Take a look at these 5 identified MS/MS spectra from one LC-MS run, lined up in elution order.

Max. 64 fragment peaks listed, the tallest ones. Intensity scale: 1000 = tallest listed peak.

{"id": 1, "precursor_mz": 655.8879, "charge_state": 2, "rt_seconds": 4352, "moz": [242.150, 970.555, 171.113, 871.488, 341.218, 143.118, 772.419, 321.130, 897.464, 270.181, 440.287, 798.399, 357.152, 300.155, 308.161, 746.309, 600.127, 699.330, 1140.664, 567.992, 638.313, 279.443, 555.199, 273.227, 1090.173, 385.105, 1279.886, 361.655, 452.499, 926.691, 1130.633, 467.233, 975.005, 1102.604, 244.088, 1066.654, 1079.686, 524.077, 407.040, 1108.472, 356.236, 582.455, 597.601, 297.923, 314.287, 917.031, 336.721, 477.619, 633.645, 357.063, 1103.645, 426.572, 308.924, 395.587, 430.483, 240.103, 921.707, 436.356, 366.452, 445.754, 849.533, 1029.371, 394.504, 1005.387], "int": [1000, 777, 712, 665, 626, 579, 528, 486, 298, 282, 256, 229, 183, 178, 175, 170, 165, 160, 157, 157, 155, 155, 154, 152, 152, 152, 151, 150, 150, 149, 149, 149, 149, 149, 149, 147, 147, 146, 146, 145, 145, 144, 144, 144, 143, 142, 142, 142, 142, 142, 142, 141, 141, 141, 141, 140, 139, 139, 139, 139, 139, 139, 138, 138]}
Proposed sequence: AVAVVVDPVQSVK
Confidence: 90%
Mass error: +0.5 ppm; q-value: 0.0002; Protein: MPN domain-containing protein (CHLRE_01g011500v5, A0A2K3E5K0); Protein positions: 141-153; Stretches of unproven order: A1-V2, D7-K13
What each peak is: 242.150 [b3], 970.555 [y9], 171.113 [b2], 871.488 [y8], 341.218 [b4], 143.118 [a2], 772.419 [y7], 270.181 [internal VAV], 440.287 [b5], 1140.664 [y11]

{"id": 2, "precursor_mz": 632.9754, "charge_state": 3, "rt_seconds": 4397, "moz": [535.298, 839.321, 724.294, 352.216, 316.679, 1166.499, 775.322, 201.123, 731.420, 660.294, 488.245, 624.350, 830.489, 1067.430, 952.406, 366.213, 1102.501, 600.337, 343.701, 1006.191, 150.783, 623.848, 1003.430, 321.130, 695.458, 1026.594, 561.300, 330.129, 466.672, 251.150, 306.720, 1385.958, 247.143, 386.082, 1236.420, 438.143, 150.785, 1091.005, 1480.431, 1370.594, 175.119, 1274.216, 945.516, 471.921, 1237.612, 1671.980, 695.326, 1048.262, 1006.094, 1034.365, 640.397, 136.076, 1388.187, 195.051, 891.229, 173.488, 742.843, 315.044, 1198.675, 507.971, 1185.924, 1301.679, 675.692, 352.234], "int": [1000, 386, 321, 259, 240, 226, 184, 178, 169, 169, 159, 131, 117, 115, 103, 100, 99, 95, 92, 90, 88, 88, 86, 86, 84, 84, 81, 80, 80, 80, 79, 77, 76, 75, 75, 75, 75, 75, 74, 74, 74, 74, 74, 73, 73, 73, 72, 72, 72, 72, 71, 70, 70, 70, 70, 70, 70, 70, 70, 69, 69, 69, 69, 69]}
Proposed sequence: IHVANPVVDLDGDEM[Oxidation]TR
Confidence: 99%
Mass error: -0.2 ppm; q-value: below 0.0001; Protein: Isocitrate dehydrogenase [NADP] (CHLRE_04g214500v5, A0A2K3DTT8); Protein positions: 35-51; Stretches of unproven order: I1-H2, V3-N5, G12-T16
What each peak is: 535.298 [b5], 839.321 [y7], 724.294 [y6], 316.679 [b6²⁺], 1166.499 [y10], 775.322 [y7-CH4SO], 731.420 [b7], 660.294 [y6-CH4SO], 488.245 [y4-CH4SO], 830.489 [b8], 1067.430 [y9], 952.406 [y8], 366.213 [b7²⁺], 1102.501 [y10-CH4SO], 1003.430 [y9-CH4SO], 251.150 [b2], 175.119 [y1], 945.516 [b9]

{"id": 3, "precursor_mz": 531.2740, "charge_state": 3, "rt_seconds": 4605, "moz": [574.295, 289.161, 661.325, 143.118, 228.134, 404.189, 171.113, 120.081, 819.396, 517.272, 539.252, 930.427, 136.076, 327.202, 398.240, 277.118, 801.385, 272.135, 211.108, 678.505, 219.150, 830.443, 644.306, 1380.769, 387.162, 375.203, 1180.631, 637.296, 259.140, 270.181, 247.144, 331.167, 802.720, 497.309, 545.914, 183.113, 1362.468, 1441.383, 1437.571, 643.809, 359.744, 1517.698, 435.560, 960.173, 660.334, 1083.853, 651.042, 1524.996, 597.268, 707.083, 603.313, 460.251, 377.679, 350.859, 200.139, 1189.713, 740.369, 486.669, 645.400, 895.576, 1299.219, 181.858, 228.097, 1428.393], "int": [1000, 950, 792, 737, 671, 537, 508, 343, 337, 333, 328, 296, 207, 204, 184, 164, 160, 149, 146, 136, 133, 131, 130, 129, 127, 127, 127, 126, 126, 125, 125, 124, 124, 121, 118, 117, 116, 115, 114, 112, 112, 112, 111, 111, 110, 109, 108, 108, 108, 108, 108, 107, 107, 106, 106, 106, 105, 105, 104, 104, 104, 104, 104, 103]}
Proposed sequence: AVVQVFEGTSGIDNR
Confidence: 99%
Mass error: -0.0 ppm; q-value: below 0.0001; Protein: Vacuolar proton pump subunit B (CHLRE_02g076350v5, A8IA45); Protein positions: 78-92; Stretches of unproven order: A1-V2, F6-E7, N14-R15
What each peak is: 574.295 [y5], 289.161 [y2], 661.325 [y6], 143.118 [a2], 228.134 [internal VQ], 404.189 [y3], 171.113 [b2], 120.081 [imm(F)], 819.396 [y8], 517.272 [y4], 539.252 [y10-H2O²⁺], 930.427 [y9-H2O], 327.202 [internal VVQ], 398.240 [b4], 277.118 [internal FE], 801.385 [y8-H2O], 272.135 [y2-NH3], 219.150 [internal VF-CO], 830.443 [b8], 644.306 [y6-NH3], 387.162 [y3-NH3], 375.203 [internal QVF], 259.140 [y4²⁺], 270.181 [b3], 247.144 [internal VF], 331.167 [y6²⁺], 497.309 [b5], 200.139 [internal VQ-CO]

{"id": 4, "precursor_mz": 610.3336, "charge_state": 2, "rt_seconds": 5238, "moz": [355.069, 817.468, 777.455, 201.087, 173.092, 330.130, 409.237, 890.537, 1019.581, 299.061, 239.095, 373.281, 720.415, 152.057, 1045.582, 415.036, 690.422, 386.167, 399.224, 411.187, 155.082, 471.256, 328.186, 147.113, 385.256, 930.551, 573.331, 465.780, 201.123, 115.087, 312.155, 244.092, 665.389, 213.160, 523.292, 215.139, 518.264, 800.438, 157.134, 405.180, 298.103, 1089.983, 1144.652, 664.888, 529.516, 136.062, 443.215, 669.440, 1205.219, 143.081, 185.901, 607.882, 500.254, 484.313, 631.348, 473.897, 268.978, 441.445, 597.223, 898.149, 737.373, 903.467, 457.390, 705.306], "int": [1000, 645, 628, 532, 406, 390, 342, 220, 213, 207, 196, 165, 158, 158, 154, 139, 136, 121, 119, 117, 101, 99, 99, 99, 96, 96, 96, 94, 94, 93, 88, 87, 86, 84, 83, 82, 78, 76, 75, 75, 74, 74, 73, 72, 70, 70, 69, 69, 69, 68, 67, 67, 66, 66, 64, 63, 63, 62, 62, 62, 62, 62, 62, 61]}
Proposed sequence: AEEISSMVLIK
Confidence: 99%
Mass error: -0.3 ppm; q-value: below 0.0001; Stretches of unproven order: A1-E2, S6-V8
What each peak is: 777.455 [y7], 201.087 [b2], 173.092 [a2], 330.130 [b3], 890.537 [y8], 1019.581 [y9], 373.281 [y3], 690.422 [y6], 147.113 [y1], 405.180 [internal SSMV], 443.215 [b4]
Further peaks fit a co-eluting peptide: AAQDIALVDLPPTHPIR, charge 3, m/z 609.68; its peaks: 143.081 [b2], 385.256 [y3], 386.167 [b4], 720.415 [y6], 817.468 [y7], 930.551 [y8], 1045.582 [y9], 1144.652 [y10]

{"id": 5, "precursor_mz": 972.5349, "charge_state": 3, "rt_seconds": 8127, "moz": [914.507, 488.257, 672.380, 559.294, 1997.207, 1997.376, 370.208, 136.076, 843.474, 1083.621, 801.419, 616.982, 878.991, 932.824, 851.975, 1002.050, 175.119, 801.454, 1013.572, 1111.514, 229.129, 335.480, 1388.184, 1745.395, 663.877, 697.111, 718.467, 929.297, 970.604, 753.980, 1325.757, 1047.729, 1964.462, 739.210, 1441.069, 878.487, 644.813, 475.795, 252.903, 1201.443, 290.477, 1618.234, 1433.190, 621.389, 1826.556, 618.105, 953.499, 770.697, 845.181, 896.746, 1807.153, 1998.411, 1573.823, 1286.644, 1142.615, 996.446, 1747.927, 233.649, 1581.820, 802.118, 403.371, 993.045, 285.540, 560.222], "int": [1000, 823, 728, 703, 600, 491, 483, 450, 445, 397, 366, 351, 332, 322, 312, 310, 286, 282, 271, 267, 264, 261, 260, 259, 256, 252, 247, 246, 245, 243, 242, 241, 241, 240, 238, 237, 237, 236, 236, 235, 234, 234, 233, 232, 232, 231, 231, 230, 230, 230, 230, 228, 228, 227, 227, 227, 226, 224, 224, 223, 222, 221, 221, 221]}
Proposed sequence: IGAGAPVYLAAVLEYLTAEVLELAGNAAR
Confidence: 90%
Mass error: +0.8 ppm; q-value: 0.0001; Stretches of unproven order: I1-A5, P6-A10, A11-V12, L13-E14, Y15-A18, G25-A28
What each peak is: 914.507 [y9], 488.257 [y5], 672.380 [y7], 559.294 [y6], 370.208 [b5], 136.076 [imm(Y)], 1083.621 [b12], 801.419 [y8], 1002.050 [y19²⁺], 175.119 [y1], 1013.572 [y10], 229.129 [y2-NH3], 1325.757 [b14], 1573.823 [y15-NH3], 1142.615 [y11], 993.045 [y19-H2O²⁺]

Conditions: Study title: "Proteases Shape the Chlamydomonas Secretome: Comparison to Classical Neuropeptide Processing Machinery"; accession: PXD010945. Organism of origin: Chlamydomonas reinhardtii. Conditions of this sample: material: soluble secretome of mating gametes; extract: SDS-PAGE gel slice, tryptic digest. Digestion was done with trypsin. Instrument used: Orbitrap Fusion.